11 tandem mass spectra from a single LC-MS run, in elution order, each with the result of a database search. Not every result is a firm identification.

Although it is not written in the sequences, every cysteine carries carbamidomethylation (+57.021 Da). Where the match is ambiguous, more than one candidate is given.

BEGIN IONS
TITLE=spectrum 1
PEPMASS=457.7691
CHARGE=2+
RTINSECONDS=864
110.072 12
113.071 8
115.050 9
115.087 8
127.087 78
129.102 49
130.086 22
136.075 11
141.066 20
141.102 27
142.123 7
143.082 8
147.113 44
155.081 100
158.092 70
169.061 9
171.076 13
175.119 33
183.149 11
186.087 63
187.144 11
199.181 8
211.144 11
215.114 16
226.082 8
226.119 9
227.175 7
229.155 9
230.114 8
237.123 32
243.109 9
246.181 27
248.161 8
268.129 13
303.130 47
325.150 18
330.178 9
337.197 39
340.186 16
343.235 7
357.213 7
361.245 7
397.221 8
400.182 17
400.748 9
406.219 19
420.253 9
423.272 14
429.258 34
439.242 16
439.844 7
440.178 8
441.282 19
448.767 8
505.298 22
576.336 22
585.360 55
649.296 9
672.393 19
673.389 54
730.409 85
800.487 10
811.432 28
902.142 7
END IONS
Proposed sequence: K[GG]SPIEVK
Est. probability: 90%
Lower-ranked matches: none in contention
Backbone bonds with an ion: 4 of 6
Matched peaks: 585.360 y5, 129.102 y1-H2O, 147.113 y1, 246.181 y2, 130.086 y1-NH3, 672.393 y6, 229.155 y2-NH3, 330.178 b2, 448.767 prec-H2O 2+, 357.213 y3-H2O

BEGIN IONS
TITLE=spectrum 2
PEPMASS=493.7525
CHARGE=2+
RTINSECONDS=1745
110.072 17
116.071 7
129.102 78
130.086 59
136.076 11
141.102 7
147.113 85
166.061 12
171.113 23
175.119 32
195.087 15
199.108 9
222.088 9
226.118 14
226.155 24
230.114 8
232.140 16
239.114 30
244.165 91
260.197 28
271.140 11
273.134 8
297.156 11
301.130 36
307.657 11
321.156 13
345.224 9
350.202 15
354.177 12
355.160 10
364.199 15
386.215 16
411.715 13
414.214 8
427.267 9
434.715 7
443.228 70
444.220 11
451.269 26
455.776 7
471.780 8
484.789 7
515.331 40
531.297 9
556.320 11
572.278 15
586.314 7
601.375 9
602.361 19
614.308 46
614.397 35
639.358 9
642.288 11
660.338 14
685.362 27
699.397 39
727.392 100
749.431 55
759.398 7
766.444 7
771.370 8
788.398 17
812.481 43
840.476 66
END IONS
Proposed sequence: TPQEMGVPK
Est. probability: 99%
Lower-ranked matches: none in contention
Backbone bonds with an ion: 6 of 8
Matched peaks: 244.165 y2, 147.113 y1, 129.102 y1-H2O, 443.228 y8 2+, 130.086 y1-NH3, 226.155 y2-H2O, 171.113 a2, 788.398 y7, 660.338 y6, 642.288 int(PQEMGV), 355.160 int(PQE), 199.108 b2, 531.297 y5, 771.370 y7-NH3, 434.715 y8-NH3 2+

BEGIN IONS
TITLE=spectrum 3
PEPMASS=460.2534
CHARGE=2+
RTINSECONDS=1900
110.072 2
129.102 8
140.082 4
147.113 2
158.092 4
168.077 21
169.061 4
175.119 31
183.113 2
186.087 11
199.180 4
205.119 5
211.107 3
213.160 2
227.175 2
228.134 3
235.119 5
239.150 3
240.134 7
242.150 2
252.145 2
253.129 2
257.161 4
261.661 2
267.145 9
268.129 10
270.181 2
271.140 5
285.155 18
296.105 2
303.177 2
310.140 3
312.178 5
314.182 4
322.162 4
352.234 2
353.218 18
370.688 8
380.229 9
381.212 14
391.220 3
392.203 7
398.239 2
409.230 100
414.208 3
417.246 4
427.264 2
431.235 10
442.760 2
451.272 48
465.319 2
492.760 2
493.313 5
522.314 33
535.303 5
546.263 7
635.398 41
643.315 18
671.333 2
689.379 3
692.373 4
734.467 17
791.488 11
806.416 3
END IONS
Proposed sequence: LNFQAAQK
Est. probability: 90%
Lower-ranked matches: none in contention
Backbone bonds with an ion: 4 of 7
Matched peaks: 129.102 y1-H2O, 692.373 y6, 257.161 y2-H2O, 417.246 y4, 228.134 b2, 806.416 y7, 211.107 b2-NH3, 147.113 y1
Probable co-eluting peptide: QGVLLPHR, charge 2, m/z 460.28; its peaks: 175.119 y1, 186.087 b2, 285.155 b3, 312.178 y2, 398.239 b4, 409.230 y3, 522.314 y4, 635.398 y5, 734.467 y6, 791.488 y7

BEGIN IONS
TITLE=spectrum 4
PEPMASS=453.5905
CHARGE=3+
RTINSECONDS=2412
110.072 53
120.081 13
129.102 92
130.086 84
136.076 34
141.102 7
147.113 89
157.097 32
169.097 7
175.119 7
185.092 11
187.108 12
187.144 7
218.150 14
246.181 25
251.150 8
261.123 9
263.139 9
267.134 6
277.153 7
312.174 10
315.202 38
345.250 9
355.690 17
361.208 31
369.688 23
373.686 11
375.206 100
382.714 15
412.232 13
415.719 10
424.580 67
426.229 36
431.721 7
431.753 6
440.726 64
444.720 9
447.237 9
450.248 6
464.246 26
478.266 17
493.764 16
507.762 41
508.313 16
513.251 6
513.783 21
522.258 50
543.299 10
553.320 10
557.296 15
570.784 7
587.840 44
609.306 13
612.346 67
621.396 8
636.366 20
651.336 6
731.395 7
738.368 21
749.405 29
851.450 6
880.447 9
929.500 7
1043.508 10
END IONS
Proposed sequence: SPYRPHLYVVK
Est. probability: 99%
Lower-ranked matches: none in contention
Backbone bonds with an ion: 7 of 10
Matched peaks: 129.102 y1-H2O, 147.113 y1, 130.086 y1-NH3, 424.580 y10 3+, 110.072 immonium H, 587.840 y9 2+, 507.762 b8 2+, 426.229 b7 2+, 136.076 immonium Y, 157.097 a2, 246.181 y2, 369.688 b6 2+, 738.368 b6, 636.366 y10 2+, 508.313 y4, 557.296 b9 2+, 185.092 b2, 345.250 y3, 621.396 y5, 651.336 int(PYRPH), 851.450 b7
Probable co-eluting peptide: RLGLGDHMYPAK, charge 3, m/z 453.24; its peaks: 218.150 y2, 315.202 y3, 478.266 y4, 609.306 y5, 612.346 b6, 749.405 b7, 880.447 b8, 1043.508 b9

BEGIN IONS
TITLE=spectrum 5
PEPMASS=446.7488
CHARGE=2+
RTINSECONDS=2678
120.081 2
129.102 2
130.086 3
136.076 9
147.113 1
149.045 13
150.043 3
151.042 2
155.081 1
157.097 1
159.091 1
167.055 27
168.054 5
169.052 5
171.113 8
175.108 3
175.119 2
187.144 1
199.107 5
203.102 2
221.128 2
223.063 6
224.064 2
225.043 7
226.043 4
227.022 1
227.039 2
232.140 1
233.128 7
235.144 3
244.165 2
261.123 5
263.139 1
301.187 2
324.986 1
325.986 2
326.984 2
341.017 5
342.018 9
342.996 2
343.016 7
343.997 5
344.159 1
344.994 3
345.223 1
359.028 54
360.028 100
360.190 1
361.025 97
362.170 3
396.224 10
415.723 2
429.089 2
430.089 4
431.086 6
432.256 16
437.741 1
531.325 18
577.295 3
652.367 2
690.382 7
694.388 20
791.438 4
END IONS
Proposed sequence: TPYVSLGR
Est. probability: 99%
Lower-ranked matches: none in contention
Backbone bonds with an ion: 7 of 7
Matched peaks: 694.388 y6, 531.325 y5, 432.256 y4, 396.224 y7 2+, 136.076 immonium Y, 171.113 a2, 199.107 b2, 791.438 y7, 362.170 b3, 175.119 y1, 345.223 y3, 344.159 b3-H2O, 232.140 y2, 437.741 prec-H2O 2+

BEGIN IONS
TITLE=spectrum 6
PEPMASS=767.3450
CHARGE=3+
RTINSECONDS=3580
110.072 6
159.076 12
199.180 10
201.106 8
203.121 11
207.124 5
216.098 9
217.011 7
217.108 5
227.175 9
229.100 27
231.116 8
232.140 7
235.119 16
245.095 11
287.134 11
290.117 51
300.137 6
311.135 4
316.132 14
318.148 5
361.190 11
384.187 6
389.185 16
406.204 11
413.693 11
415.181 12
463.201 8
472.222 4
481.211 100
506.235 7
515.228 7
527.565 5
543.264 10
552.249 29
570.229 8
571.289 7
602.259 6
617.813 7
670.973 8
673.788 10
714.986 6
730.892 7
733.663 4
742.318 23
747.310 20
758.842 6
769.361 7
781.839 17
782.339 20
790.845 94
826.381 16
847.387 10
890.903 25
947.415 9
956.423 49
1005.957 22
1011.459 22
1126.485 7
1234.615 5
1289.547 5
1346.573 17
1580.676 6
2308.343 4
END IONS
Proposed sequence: TGMVMSLPHGYDGQGPEHSSGR
Est. probability: 99%
Lower-ranked matches: none in contention
Backbone bonds with an ion: 15 of 21
Matched peaks: 790.845 y15 2+, 290.117 b3, 956.423 y18 2+, 890.903 y17 2+, 742.318 y14 2+, 1005.957 y19 2+, 782.339 y15-H2O 2+ iso1, 1346.573 b13, 781.839 y15-H2O 2+, 389.185 b4, 235.119 int(PH), 826.381 y8, 159.076 b2, 406.204 y4, 413.693 y8 2+, 203.121 int(MV-CO), 361.190 a4, 543.264 y5, 847.387 y16 2+, 947.415 y18-H2O 2+, 670.973 y19 3+, 231.116 int(MV), 570.229 int(PHGYD), 232.140 y2, 1126.485 y11, 769.361 y7, 300.137 int(VMS-H2O), 110.072 immonium H, 1580.676 y15, 207.124 int(PH-CO), 318.148 int(VMS), 733.663 y21 3+

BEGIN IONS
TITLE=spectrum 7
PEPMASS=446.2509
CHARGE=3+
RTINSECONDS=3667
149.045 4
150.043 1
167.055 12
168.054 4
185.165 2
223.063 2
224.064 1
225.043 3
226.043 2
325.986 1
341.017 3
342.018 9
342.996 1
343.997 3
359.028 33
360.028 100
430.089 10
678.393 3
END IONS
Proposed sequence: VPTPEGHAFILR
Est. probability: 60%
Lower-ranked matches: none in contention
Matched peaks: no assignments

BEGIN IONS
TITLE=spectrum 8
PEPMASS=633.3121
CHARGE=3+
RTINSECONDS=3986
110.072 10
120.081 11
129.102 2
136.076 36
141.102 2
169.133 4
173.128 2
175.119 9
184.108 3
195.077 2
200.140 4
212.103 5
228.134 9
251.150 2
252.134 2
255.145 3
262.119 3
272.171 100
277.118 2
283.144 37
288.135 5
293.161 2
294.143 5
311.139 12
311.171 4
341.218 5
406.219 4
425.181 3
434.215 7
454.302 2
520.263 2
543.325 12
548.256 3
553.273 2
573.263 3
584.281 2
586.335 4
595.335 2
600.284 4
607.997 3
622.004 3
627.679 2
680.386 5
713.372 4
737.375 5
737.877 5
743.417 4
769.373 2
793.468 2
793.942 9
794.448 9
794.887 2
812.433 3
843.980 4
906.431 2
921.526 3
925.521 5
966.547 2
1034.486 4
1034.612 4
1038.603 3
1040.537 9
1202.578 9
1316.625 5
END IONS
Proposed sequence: YFNPAGAHPSGLIGEDPR
Est. probability: 90%
Lower-ranked matches: none in contention
Backbone bonds with an ion: 6 of 17
Matched peaks: 272.171 y2, 283.144 a2, 136.076 immonium Y, 311.139 b2, 120.081 immonium F, 110.072 immonium H, 1040.537 y10, 175.119 y1, 434.215 int(PAGAH), 212.103 int(NP), 737.877 y15 2+ iso1, 737.375 y15 2+, 262.119 int(FN), 184.108 int(NP-CO), 425.181 b3, 573.263 y5, 255.145 y2-NH3
Probable co-eluting peptide: NLLLVLHSSNR, charge 2, m/z 633.37; its peaks: 228.134 b2, 341.218 b3, 454.302 b4, 600.284 y5, 713.372 y6, 812.433 y7, 925.521 y8, 1038.603 y9

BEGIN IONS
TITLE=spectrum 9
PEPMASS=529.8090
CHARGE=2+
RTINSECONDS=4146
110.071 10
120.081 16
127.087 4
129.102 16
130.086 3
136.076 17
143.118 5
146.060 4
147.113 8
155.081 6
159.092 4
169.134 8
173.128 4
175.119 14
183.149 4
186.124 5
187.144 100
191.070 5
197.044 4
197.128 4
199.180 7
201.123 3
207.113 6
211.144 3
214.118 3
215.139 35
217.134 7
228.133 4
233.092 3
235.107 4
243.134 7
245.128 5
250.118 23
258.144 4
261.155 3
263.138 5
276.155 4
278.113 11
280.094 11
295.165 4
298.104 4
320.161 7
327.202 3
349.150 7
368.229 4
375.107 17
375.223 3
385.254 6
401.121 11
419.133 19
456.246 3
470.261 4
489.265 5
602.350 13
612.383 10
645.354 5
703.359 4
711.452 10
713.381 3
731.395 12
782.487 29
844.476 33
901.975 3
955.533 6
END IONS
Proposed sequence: TLLELNVEK
Est. probability: 99%
Lower-ranked matches: none in contention
Backbone bonds with an ion: 7 of 8
Matched peaks: 187.144 a2, 215.139 b2, 844.476 y7, 129.102 y1-H2O, 602.350 y5, 731.395 y6, 147.113 y1, 489.265 y4, 470.261 int(LELN), 276.155 y2, 258.144 y2-H2O, 197.128 b2-H2O, 456.246 int(ELNV), 713.381 y6-H2O, 375.223 y3, 327.202 int(LNV), 130.086 y1-NH3

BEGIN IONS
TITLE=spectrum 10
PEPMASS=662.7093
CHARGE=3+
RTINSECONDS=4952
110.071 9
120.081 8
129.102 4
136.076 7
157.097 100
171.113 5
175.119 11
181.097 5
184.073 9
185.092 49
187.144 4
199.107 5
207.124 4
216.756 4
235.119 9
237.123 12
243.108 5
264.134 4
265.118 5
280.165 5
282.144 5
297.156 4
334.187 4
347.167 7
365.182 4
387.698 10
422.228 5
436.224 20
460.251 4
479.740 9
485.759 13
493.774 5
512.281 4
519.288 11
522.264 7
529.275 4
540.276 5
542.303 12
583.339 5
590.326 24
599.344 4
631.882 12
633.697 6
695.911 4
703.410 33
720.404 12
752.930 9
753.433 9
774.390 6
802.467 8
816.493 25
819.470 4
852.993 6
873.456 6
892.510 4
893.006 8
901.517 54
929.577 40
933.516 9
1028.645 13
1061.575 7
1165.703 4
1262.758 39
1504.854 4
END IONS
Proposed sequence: SPPTVNGAPHVLILASSGIR
Est. probability: 99%
Lower-ranked matches: none in contention
Backbone bonds with an ion: 15 of 19
Matched peaks: 157.097 a2, 901.517 y18 2+, 185.092 b2, 929.577 y9, 1262.758 y12, 703.410 y7, 816.493 y8, 590.326 y6, 1028.645 y10, 631.882 y12 2+, 175.119 y1, 519.288 y5, 235.119 int(PH), 479.740 b10 2+, 753.433 y15 2+ iso1, 752.930 y15 2+, 110.071 immonium H, 893.006 y18-NH3 2+, 802.467 y16 2+, 852.993 y17 2+, 633.697 y19 3+, 171.113 int(GI), 282.144 b3, 199.107 int(PT), 181.097 int(PT-H2O), 243.108 int(NGA), 540.276 int(PTVNGA), 695.911 y14 2+, 529.275 b11 2+, 264.134 b3-H2O, 892.510 y18-H2O 2+, 1165.703 y11, 365.182 b4-H2O, 334.187 int(PHV), 1504.854 y15, 207.124 int(PH-CO)

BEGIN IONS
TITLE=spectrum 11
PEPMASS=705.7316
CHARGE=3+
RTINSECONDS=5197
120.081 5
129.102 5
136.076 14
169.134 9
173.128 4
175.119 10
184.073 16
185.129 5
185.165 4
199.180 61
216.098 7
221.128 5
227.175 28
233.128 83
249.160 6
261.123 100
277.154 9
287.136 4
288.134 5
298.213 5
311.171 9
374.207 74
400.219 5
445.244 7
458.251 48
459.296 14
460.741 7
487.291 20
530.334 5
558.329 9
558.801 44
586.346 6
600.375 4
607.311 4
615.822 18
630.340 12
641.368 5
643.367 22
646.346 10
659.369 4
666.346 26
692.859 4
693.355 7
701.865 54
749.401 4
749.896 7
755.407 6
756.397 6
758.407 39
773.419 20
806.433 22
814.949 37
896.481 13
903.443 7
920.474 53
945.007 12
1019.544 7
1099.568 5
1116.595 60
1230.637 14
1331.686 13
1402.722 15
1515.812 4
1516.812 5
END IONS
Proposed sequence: LLPYLIATNPVNYGKPWR
Est. probability: 99%
Lower-ranked matches: none in contention
Backbone bonds with an ion: 15 of 17
Matched peaks: 261.123 int(PY), 233.128 int(PY-CO), 374.207 int(LPY), 199.180 a2, 1116.595 y9, 701.865 y12 2+, 920.474 y7, 458.251 y3, 558.801 y9 2+, 758.407 y13 2+, 814.949 y14 2+, 227.175 b2, 666.346 y11 2+, 806.433 y6, 643.367 y5, 487.291 b4, 615.822 y10 2+, 1402.722 y12, 136.076 immonium Y, 1230.637 y10, 459.296 a4, 1331.686 y11, 896.481 y15 2+, 945.007 y16 2+, 630.340 y16 3+, 175.119 y1, 311.171 int(NPV), 277.154 int(YL), 558.329 int(PYLIA), 749.896 y13-NH3 2+, 903.443 y7-NH3, 460.741 y7 2+, 1019.544 y8, 693.355 y12-NH3 2+, 216.098 int(TN), 586.346 y4, 249.160 int(YL-CO), 298.213 int(LIA), 185.129 int(IA), 1099.568 y9-NH3, 400.219 int(IATN), 1516.812 y13 iso1, 1515.812 y13, 749.401 y13-H2O 2+, 607.311 y10-NH3 2+, 287.136 int(ATN), 692.859 y12-H2O 2+, 600.375 b5

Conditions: The biological source of the sample is Phaffia rhodozyma. The sample: strain: CBS 6938; genotype: wild type; material: cells; time: 12 h culture; extract: K-ε-GG ubiquitin remnant peptide enrichment. Digestion of the proteins employed trypsin. The peptide ions were fragmented by HCD; the mass spectrometer was Q Exactive HF-X.